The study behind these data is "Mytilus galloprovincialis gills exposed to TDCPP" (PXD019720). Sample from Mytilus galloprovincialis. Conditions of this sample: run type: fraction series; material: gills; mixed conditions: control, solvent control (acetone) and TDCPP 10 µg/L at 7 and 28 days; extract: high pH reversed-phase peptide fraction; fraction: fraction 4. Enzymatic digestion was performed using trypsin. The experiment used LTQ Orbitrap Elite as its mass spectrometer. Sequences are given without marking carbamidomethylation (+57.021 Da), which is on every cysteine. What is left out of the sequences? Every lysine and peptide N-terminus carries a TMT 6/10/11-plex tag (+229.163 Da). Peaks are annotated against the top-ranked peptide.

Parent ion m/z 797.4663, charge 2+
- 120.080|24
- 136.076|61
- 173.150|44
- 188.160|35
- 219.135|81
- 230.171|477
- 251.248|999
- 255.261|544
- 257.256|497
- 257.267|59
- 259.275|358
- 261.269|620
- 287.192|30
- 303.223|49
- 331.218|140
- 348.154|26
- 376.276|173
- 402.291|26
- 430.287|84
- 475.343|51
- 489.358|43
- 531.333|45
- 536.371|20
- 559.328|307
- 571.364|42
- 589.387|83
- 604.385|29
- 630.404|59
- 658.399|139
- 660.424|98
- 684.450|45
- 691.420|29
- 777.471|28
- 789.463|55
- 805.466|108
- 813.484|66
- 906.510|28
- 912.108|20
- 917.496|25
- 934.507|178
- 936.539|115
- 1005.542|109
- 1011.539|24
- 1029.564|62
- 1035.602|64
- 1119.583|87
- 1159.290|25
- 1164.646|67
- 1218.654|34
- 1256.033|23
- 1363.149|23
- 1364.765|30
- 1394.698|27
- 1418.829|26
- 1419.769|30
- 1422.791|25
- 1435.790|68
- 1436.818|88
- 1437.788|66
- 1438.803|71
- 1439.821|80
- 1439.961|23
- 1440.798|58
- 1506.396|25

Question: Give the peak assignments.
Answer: intact tag (230.17) | b3 (559.33) | b6 (934.51) | y1 (376.28) | b1 (331.22) | b4 (658.40) | y6 (936.54) | b7 (1005.54) | b5 (805.47) | y4 (660.42) | b8 (1119.58) | b2 (430.29) | y3 (589.39) | y8 (1164.65) | y7 (1035.60) | a4 (630.40) | y5 (789.46) | y2 (475.34) | a1 (303.22) | a3 (531.33) | b9 (1218.65) | a6 (906.51) | a5 (777.47) | internal FEA (348.15) | a2 (402.29) | immonium F (120.08)

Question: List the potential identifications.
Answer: TVEVFEANVK (very high)

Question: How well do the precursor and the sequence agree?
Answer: Calculation gives m/z 797.4663, hence an error of +0.1 ppm.